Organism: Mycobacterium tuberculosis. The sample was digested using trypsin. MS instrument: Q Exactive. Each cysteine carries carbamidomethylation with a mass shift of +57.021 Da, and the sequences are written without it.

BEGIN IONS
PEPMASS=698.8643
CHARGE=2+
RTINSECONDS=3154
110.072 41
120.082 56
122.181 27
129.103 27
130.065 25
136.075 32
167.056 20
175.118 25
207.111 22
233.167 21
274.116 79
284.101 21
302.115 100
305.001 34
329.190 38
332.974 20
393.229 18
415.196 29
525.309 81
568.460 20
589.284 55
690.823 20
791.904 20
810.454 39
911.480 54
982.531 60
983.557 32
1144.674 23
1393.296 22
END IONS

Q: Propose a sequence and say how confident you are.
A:
- DWLATGEVPVPGR (prob. 0.99)

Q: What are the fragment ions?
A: 175.118 y1, 274.116 a2, 284.101 b2-H2O, 302.115 b2, 329.190 y3, 415.196 b3, 525.309 y5, 810.454 y8, 911.480 y9, 982.531 y10

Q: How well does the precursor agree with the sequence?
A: The calculated m/z is 698.8646, so the error is -0.4 ppm.

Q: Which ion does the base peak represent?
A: The ion b2 gives the peak at m/z 302.115; it corresponds to the first 2 residues (DW), charge 1+.

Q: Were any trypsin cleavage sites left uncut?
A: None.